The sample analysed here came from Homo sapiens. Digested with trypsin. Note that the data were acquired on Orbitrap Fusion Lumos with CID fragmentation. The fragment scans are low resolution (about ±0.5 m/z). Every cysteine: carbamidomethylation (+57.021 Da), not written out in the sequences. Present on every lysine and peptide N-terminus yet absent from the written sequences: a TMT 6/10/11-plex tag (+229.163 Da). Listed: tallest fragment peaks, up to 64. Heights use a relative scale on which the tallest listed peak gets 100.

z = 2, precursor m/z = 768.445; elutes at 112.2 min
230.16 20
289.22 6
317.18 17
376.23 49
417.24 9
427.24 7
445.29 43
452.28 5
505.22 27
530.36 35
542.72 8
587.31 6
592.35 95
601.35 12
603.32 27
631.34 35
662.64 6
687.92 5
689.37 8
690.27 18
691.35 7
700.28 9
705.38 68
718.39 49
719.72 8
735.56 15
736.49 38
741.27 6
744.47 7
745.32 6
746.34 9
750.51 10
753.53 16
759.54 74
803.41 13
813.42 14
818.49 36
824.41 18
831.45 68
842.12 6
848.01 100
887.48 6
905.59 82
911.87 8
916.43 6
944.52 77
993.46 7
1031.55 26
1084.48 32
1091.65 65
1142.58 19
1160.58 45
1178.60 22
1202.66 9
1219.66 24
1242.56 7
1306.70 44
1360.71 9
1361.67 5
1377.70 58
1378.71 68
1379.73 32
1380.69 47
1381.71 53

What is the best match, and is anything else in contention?
SQWSLLSEK [99%]

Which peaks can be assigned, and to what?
[(289.22, "a(1)"), (317.18, "b(1)"), (376.23, "y(1)"), (417.24, "a(2)"), (427.24, "b(2)-H2O"), (445.29, "b(2)"), (505.22, "y(2)"), (592.35, "y(3)"), (601.35, "y(8)-H2O(2+)"), (603.32, "a(3)"), (631.34, "b(3)"), (700.28, "b(4)-H2O"), (705.38, "y(4)"), (718.39, "b(4)"), (759.54, "prec-H2O(2+)"), (803.41, "a(5)"), (813.42, "b(5)-H2O"), (818.49, "y(5)"), (831.45, "b(5)"), (887.48, "y(6)-H2O"), (905.59, "y(6)"), (944.52, "b(6)"), (1031.55, "b(7)"), (1091.65, "y(7)"), (1142.58, "b(8)-H2O"), (1160.58, "b(8)"), (1202.66, "y(8)-NH3"), (1219.66, "y(8)")]

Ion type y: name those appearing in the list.
y1, y2, y3, y4, y5, y6, y7 and y8.

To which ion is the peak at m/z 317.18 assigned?
Peak at m/z 317.18, assigned b(1): the first residue (S), charge 1+.

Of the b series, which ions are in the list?
b1, b2, b3, b4, b5, b6, b7 and b8.